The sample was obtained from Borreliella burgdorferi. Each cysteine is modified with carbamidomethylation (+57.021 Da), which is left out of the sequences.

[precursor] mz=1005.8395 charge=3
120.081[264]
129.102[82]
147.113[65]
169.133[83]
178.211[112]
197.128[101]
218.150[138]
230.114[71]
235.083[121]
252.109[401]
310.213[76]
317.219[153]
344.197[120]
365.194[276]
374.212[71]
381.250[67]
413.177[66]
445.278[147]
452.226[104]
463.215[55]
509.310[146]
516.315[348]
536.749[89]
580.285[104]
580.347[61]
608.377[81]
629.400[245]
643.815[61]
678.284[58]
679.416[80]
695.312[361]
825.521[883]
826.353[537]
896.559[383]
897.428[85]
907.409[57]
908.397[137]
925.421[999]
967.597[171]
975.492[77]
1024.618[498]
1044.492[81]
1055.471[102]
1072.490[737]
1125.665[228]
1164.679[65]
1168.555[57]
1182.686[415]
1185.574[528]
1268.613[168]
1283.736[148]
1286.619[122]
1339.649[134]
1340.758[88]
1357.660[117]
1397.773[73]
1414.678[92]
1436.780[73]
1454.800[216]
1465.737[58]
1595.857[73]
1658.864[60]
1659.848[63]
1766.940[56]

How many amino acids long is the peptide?
Residues: 32.

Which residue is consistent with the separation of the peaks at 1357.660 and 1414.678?
The peaks are 57.018 apart, matching glycine (G) with residue mass 57.021.

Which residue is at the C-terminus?
K = lysine.

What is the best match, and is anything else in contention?
1. NHLSGADMVFITAGM(+15.99)GGGTGTGAAPVIAQVAK | 0.99

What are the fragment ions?
imm(F): 120.081
y1-H2O+: 129.102
y1+: 147.113
int(PV-CO): 169.133
int(PV): 197.128
y2+: 218.150
int(TAG): 230.114
b2-NH3+: 235.083
b2+: 252.109
int(PVI): 310.213
y3+: 317.219
b3+: 365.194
int(APVI): 381.250
y4+: 445.278
b4+: 452.226
b9++: 463.215
int(PVIAQ): 509.310
y5+: 516.315
b10++: 536.749
b6+: 580.285
int(PVIAQV): 608.377
y6+: 629.400
b12++: 643.815
b7-NH3+: 678.284
b7+: 695.312
y8+: 825.521
b8+: 826.353
y9+: 896.559
a9+: 897.428
b9-H2O+: 907.409
b9-NH3+: 908.397
b9+: 925.421
y10+: 967.597
y11+: 1024.618
a10+: 1044.492
b10-NH3+: 1055.471
b10+: 1072.490
y12+: 1125.665
y13-H2O+: 1164.679
b11-NH3+: 1168.555
y13+: 1182.686
b11+: 1185.574
b12-H2O+: 1268.613
y14+: 1283.736
b12+: 1286.619
b13-H2O+: 1339.649
y15+: 1340.758
b13+: 1357.660
y16+: 1397.773
b14+: 1414.678
y17-H2O+: 1436.780
y17+: 1454.800
y19+: 1658.864
y19+ iso1: 1659.848
y21-CH4SO+: 1766.940

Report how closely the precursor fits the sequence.
Computed m/z 1005.8391, giving +0.4 ppm error.

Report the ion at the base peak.
m/z 925.421 corresponds to b9+, i.e. the first 9 residues (NHLSGADMV), charge 1+.